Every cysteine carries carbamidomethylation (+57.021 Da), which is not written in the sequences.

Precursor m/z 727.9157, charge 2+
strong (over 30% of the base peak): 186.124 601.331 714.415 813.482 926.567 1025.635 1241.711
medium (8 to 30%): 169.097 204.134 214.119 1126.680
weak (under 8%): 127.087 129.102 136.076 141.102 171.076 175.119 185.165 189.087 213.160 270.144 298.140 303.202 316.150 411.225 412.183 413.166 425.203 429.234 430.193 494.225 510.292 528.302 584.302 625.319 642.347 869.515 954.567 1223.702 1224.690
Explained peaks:
175.12: y1 +R
601.33: y5
714.42: y6 +L
813.48: y7 +V
926.57: y8 +L
1025.64: y9 +V
1126.68: y10 +T
1241.71: y11 +D
214.12: b2 +NV
430.19: b4 +DT
642.35: b6 +VL
584.30: y5-NH3
1223.70: y11-H2O
1224.69: y11-NH3
412.18: b4-H2O
413.17: b4-NH3
625.32: b6-NH3
186.12: a2
185.17: internal VL-CO
213.16: internal VL
298.14: internal VDT-H2O
316.15: internal VDT
429.23: internal DTVL
Proposed sequence: NVDTVLVLPSIER [0.99]
Monoisotopic mass: 1453.8140 Da
Error: +1.9 ppm
Bond coverage: 8 of 12
Precursor neutral mass: 1453.817 Da
Stretches of unproven order: N1-V2, P9-E12

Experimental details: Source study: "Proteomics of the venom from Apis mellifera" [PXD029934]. The sample is from Apis mellifera. Experimental condition: material: crude venom. Digestion enzyme: trypsin. Run on Q Exactive HF-X.